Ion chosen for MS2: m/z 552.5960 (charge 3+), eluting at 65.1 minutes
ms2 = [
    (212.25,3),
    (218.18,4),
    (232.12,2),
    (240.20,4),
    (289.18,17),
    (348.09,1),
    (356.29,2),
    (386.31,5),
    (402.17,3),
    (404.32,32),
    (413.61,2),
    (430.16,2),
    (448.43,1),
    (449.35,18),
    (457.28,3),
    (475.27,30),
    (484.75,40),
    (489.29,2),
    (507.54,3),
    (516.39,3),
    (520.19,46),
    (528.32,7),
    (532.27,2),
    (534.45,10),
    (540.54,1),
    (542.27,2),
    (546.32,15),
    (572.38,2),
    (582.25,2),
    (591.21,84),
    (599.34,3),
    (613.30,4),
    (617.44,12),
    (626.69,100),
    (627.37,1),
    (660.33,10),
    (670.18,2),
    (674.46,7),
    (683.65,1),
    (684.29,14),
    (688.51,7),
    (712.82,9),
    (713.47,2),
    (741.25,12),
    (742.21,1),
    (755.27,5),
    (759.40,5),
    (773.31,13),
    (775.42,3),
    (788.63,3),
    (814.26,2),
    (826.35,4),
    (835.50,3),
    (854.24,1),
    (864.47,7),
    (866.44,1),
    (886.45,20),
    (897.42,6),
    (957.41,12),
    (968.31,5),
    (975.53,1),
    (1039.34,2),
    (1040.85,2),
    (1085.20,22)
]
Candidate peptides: {"GPGGE(me)SGGAAAAAAAAADGGR": "40%", "RGPGGESGGAAAAAAADGGR": "25%", "PGRGGDSGAAAAAAAADGGR": "15%", "something unlisted": "20%"}
Observed mass: 1654.766 Da
Explained peaks for the first candidate: b3 at 212.25, y2 at 232.12, y3 at 289.18, y4-H2O at 386.31, y4 at 404.32, b12(2+) at 449.35, y5-H2O at 457.28, y5 at 475.27, b13(2+) at 484.75, b14(2+) at 520.19, y6 at 546.32, b16(2+) at 591.21, y7-H2O at 599.34, b8 at 613.30, y7 at 617.44, b17(2+) at 626.69, b9 at 684.29, y8 at 688.51, b19(2+) at 712.82, b20(2+) at 741.25, b10 at 755.27, y9 at 759.40, b11 at 826.35, b12 at 897.42

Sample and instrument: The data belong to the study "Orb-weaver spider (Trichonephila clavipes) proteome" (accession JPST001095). The sample is from Trichonephila clavipes. Enzymatic digestion was performed using trypsin. The measurements were made on LTQ Orbitrap. The fragment scans are low resolution (about ±0.5 m/z).